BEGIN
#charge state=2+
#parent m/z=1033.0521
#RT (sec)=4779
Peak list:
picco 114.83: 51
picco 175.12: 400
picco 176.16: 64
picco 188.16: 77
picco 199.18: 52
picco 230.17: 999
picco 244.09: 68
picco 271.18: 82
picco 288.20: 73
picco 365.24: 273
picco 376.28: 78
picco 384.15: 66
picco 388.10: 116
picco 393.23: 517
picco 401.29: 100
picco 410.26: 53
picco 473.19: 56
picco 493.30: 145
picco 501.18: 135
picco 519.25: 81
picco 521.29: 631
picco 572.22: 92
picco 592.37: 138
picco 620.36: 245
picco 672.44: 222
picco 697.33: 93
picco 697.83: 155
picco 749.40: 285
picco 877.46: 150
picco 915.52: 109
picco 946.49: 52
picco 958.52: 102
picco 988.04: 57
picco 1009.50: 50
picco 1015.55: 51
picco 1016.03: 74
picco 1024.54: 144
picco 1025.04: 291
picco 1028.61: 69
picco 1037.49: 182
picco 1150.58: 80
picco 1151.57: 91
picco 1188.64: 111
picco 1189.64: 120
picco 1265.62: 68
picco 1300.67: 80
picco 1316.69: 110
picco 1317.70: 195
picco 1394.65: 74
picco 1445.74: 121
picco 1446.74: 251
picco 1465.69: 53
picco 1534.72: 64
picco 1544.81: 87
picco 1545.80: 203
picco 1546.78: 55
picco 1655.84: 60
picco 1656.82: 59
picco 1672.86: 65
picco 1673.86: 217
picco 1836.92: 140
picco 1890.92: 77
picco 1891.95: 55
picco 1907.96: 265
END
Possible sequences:
  [TMT6plex]-YQVEQC[Carbamidomethyl]INEASIIIR (prob. 0.99)
Formula: C87[13C]4H150N23[15N]O28S; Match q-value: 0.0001; From protein: Spermatid perinuclear RNA-binding protein (Strbp, Q91WM1); Residues: 137-151; Organism: Mus musculus; Precursor neutral mass: 2064.090 Da; Residues whose order the peaks leave open: N8-E9, A10-I12
Peaks accounted for: y1 +R = 175.12; y2 +I = 288.20; y3 +I = 401.29; y6 +ASI = 672.44; y8 +NE = 915.52; y9 +I = 1028.61; y10 +C[Carbamidomethyl] = 1188.64; y11 +Q = 1316.69; y12 +E = 1445.74; y13 +V = 1544.81; y14 +Q = 1672.86; b1 +[TMT6plex]-Y = 393.23; b2 +Q = 521.29; b3 +V = 620.36; b4 +E = 749.40; b5 +Q = 877.46; b6 +C[Carbamidomethyl] = 1037.49; b7 +I = 1150.58; y2-17 = 271.18; y14-17 = 1655.84; a1 = 365.24; a2 = 493.30; a3 = 592.37; a6 = 1009.50; prec-17^2+ = 1024.54; NE internal = 244.09; cleaved tag = 230.17; prec-17^2+ iso1 = 1025.04; y10 iso1 = 1189.64

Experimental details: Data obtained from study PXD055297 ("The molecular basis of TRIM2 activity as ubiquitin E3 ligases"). Species listed for the study: Homo sapiens and Mus musculus. Experimental condition: method: TMT isobaric labelling, high pH reversed-phase fractionation, nanoLC-MS/MS DDA; fraction: fraction 11. Enzyme: trypsin. Fragment ions were generated by HCD.